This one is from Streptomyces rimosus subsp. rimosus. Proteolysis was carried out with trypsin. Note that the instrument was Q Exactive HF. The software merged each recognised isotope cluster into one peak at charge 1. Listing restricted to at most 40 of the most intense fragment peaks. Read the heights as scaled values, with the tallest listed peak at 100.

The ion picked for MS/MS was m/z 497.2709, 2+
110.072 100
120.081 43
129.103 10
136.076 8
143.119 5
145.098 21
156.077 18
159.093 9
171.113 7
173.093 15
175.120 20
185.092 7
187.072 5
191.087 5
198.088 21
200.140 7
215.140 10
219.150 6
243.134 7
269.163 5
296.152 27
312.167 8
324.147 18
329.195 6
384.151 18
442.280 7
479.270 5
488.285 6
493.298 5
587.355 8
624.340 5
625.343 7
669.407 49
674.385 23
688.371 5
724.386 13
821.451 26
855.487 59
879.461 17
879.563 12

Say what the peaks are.
175.120 y1 +R, 488.285 y4 +DVV, 587.355 y5 +V, 674.385 y6 +S, 821.451 y7 +F, 173.093 b2 +TA, 145.098 a2, 120.081 Imm-F

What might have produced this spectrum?
#1 TAFSVDVVR: near certain

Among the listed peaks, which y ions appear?
y1, y4, y5, y6 and y7.

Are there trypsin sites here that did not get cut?
No missed sites.

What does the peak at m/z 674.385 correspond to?
m/z 674.385 is assigned as y6, that is, the last 6 residues (SVDVVR), charge 1+.